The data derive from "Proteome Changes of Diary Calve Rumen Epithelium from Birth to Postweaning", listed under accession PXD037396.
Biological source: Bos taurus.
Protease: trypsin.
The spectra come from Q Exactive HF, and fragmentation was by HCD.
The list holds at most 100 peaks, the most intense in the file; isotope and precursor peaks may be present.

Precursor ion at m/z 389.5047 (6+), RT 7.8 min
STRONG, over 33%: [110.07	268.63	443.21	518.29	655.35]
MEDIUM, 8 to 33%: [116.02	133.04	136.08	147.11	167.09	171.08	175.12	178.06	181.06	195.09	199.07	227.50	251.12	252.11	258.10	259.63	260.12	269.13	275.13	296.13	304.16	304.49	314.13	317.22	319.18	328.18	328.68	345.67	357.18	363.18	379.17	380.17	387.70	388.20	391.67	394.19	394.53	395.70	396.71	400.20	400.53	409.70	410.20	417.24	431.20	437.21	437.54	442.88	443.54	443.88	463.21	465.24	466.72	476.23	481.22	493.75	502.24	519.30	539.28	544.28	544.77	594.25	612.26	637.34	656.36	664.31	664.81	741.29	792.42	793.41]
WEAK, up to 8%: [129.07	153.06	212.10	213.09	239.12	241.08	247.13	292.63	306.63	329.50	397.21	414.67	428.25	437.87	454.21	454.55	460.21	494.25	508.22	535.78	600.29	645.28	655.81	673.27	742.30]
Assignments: 175.12 (y1 +R); 304.16 (y2 +E); 417.24 (y3 +L); 518.29 (y4 +T); 655.35 (y5 +H); 328.18 (y5++); 792.42 (y6 +H); 396.71 (y6++); 465.24 (y7++ +H); 493.75 (y8++ +G); 329.50 (y8+++); 544.28 (y9++ +T); 363.18 (y9+++); 252.11 (b3 +GGH); 380.17 (b4 +Q); 481.22 (b5 +T); 612.26 (b6 +M); 306.63 (b6++); 741.29 (b7 +E); 414.67 (b8++ +S); 637.34 (y5-H2O); 319.18 (y5-H2O++); 387.70 (y6-H2O++); 600.29 (y10-NH3++); 664.31 (y11-NH3++); 463.21 (b5-H2O); 594.25 (b6-H2O); 167.09 (int. GH-CO); 195.09 (int. GH); 239.12 (int. HT); 296.13 (int. TGH); 110.07 (immonium H); 133.04 (immonium C(cam)); 397.21 (y6++ M+1); 494.25 (y8++ M+1); 519.30 (y4 M+1); 544.77 (y9++ M+1); 656.36 (y5 M+1); 664.81 (y11-NH3++ M+1); 742.30 (b7 M+1)
Proposed sequence: GGHQTMESC[Carbamidomethyl]QETGHHHTLER (confident, 99%)
Molecular formula: C92H142N34O34S2
Calculated mass: 2330.9869 Da
Precursor mass error: -1.0 ppm
Bonds covered: 15 of 19
Species: Bos taurus